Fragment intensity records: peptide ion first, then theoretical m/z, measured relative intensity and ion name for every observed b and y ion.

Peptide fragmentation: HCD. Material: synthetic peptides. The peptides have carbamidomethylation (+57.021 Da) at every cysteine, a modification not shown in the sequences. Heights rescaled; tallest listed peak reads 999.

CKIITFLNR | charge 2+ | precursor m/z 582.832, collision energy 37
peak_mz=175.119; i=210; ion=y1,
peak_mz=289.133; i=370; ion=b2,
peak_mz=289.162; i=30; ion=y2,
peak_mz=402.217; i=390; ion=b3,
peak_mz=502.816; i=20; ion=y8^2,
peak_mz=515.301; i=20; ion=b4,
peak_mz=549.314; i=160; ion=y4,
peak_mz=650.362; i=579; ion=y5,
peak_mz=763.446; i=999; ion=y6,
peak_mz=876.530; i=969; ion=y7,
peak_mz=1004.625; i=30; ion=y8

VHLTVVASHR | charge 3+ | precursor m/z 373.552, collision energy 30
peak_mz=156.593; i=50; ion=y2^2,
peak_mz=175.119; i=250; ion=y1,
peak_mz=200.109; i=90; ion=y3^2,
peak_mz=235.627; i=130; ion=y4^2,
peak_mz=237.135; i=390; ion=b2,
peak_mz=285.161; i=70; ion=y5^2,
peak_mz=312.178; i=110; ion=y2,
peak_mz=334.696; i=20; ion=y6^2,
peak_mz=350.219; i=180; ion=b3,
peak_mz=399.210; i=509; ion=y3,
peak_mz=441.761; i=20; ion=y8^2,
peak_mz=451.266; i=310; ion=b4,
peak_mz=470.247; i=999; ion=y4,
peak_mz=510.291; i=20; ion=y9^2,
peak_mz=550.335; i=240; ion=b5,
peak_mz=569.315; i=290; ion=y5,
peak_mz=649.403; i=40; ion=b6,
peak_mz=668.384; i=100; ion=y6,
peak_mz=769.432; i=70; ion=y7

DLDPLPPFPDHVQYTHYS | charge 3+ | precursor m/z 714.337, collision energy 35
peak_mz=106.050; i=40; ion=y1,
peak_mz=229.118; i=490; ion=b2,
peak_mz=269.113; i=130; ion=y2,
peak_mz=344.145; i=340; ion=b3,
peak_mz=406.172; i=220; ion=y3,
peak_mz=441.198; i=300; ion=b4,
peak_mz=449.209; i=30; ion=y7^2,
peak_mz=507.220; i=60; ion=y4,
peak_mz=517.738; i=10; ion=y8^2,
peak_mz=623.778; i=200; ion=y10^2,
peak_mz=670.283; i=50; ion=y5,
peak_mz=697.312; i=80; ion=y11^2,
peak_mz=745.839; i=210; ion=y12^2,
peak_mz=794.365; i=999; ion=y13^2,
peak_mz=798.342; i=50; ion=y6,
peak_mz=897.410; i=40; ion=y7,
peak_mz=899.433; i=30; ion=y15^2,
peak_mz=1034.469; i=50; ion=y8,
peak_mz=1246.549; i=60; ion=y10,
peak_mz=1490.670; i=20; ion=y12

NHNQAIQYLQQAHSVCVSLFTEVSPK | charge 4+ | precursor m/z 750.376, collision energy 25
peak_mz=147.113; i=100; ion=y1,
peak_mz=244.166; i=220; ion=y2,
peak_mz=331.198; i=240; ion=y3,
peak_mz=339.670; i=70; ion=b6^2,
peak_mz=404.216; i=200; ion=y7^2,
peak_mz=430.266; i=100; ion=y4,
peak_mz=485.230; i=190; ion=b8^2,
peak_mz=541.773; i=130; ion=b9^2,
peak_mz=559.309; i=160; ion=y5,
peak_mz=565.248; i=240; ion=b5,
peak_mz=605.802; i=70; ion=b10^2,
peak_mz=631.632; i=60; ion=b16^3,
peak_mz=660.356; i=589; ion=y6,
peak_mz=678.332; i=180; ion=b6,
peak_mz=693.666; i=200; ion=b18^3,
peak_mz=731.705; i=50; ion=y19^3,
peak_mz=774.391; i=70; ion=y20^3,
peak_mz=795.403; i=80; ion=y14^2,
peak_mz=806.390; i=180; ion=b7,
peak_mz=807.425; i=999; ion=y7,
peak_mz=866.929; i=460; ion=b15^2,
peak_mz=916.466; i=60; ion=y24^3,
peak_mz=920.509; i=290; ion=y8,
peak_mz=946.945; i=490; ion=b16^2,
peak_mz=958.980; i=160; ion=y17^2,
peak_mz=969.454; i=130; ion=b8,
peak_mz=996.479; i=270; ion=b17^2,
peak_mz=1007.541; i=390; ion=y9,
peak_mz=1015.522; i=160; ion=y18^2,
peak_mz=1039.995; i=320; ion=b18^2,
peak_mz=1082.538; i=100; ion=b9,
peak_mz=1096.537; i=190; ion=b19^2,
peak_mz=1097.054; i=340; ion=y19^2,
peak_mz=1266.640; i=80; ion=y11

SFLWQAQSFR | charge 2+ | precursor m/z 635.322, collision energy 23
peak_mz=175.119; i=70; ion=y1,
peak_mz=235.108; i=759; ion=b2,
peak_mz=322.187; i=90; ion=y2,
peak_mz=348.192; i=559; ion=b3,
peak_mz=368.690; i=20; ion=y6^2,
peak_mz=409.219; i=260; ion=y3,
peak_mz=461.730; i=320; ion=y7^2,
peak_mz=518.272; i=579; ion=y8^2,
peak_mz=534.271; i=250; ion=b4,
peak_mz=537.278; i=260; ion=y4,
peak_mz=591.806; i=40; ion=y9^2,
peak_mz=608.315; i=649; ion=y5,
peak_mz=662.330; i=100; ion=b5,
peak_mz=733.367; i=90; ion=b6,
peak_mz=736.374; i=929; ion=y6,
peak_mz=861.425; i=60; ion=b7,
peak_mz=922.453; i=999; ion=y7,
peak_mz=948.457; i=20; ion=b8,
peak_mz=1035.537; i=350; ion=y8,
peak_mz=1095.526; i=10; ion=b9

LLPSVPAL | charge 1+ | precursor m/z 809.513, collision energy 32
peak_mz=132.102; i=10; ion=y1,
peak_mz=203.139; i=30; ion=y2,
peak_mz=227.175; i=140; ion=b2,
peak_mz=300.192; i=999; ion=y3,
peak_mz=324.228; i=40; ion=b3,
peak_mz=399.260; i=80; ion=y4,
peak_mz=411.260; i=50; ion=b4,
peak_mz=510.329; i=60; ion=b5,
peak_mz=583.345; i=200; ion=y6

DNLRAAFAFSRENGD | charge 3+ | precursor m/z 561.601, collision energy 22
peak_mz=134.045; i=360; ion=y1,
peak_mz=191.066; i=260; ion=y2,
peak_mz=230.077; i=100; ion=b2,
peak_mz=285.653; i=20; ion=b5^2,
peak_mz=305.109; i=50; ion=y3,
peak_mz=321.172; i=170; ion=b6^2,
peak_mz=339.146; i=30; ion=y6^2,
peak_mz=343.161; i=10; ion=b3,
peak_mz=394.706; i=360; ion=b7^2,
peak_mz=412.680; i=679; ion=y7^2,
peak_mz=430.225; i=659; ion=b8^2,
peak_mz=434.152; i=20; ion=y4,
peak_mz=448.199; i=240; ion=y8^2,
peak_mz=499.262; i=30; ion=b4,
peak_mz=503.759; i=160; ion=b9^2,
peak_mz=521.733; i=120; ion=y9^2,
peak_mz=547.275; i=100; ion=b10^2,
peak_mz=570.299; i=60; ion=b5,
peak_mz=590.253; i=200; ion=y5,
peak_mz=625.325; i=190; ion=b11^2,
peak_mz=641.337; i=609; ion=b6,
peak_mz=670.821; i=60; ion=y12^2,
peak_mz=677.285; i=999; ion=y6,
peak_mz=689.847; i=200; ion=b12^2,
peak_mz=727.363; i=130; ion=y13^2,
peak_mz=746.868; i=509; ion=b13^2,
peak_mz=775.379; i=390; ion=b14^2,
peak_mz=784.384; i=20; ion=y14^2,
peak_mz=788.405; i=769; ion=b7,
peak_mz=824.353; i=969; ion=y7,
peak_mz=859.442; i=889; ion=b8,
peak_mz=895.390; i=310; ion=y8,
peak_mz=1006.510; i=50; ion=b9,
peak_mz=1042.459; i=40; ion=y9

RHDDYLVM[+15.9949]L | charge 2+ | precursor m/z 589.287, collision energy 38
peak_mz=132.102; i=30; ion=y1,
peak_mz=262.614; i=100; ion=b4^2,
peak_mz=279.137; i=340; ion=y2,
peak_mz=294.167; i=50; ion=b2,
peak_mz=344.146; i=120; ion=b5^2,
peak_mz=378.206; i=20; ion=y3,
peak_mz=400.688; i=60; ion=b6^2,
peak_mz=409.194; i=140; ion=b3,
peak_mz=524.221; i=739; ion=b4,
peak_mz=687.284; i=829; ion=b5,
peak_mz=800.369; i=999; ion=b6,
peak_mz=899.437; i=390; ion=b7,
peak_mz=1046.472; i=20; ion=b8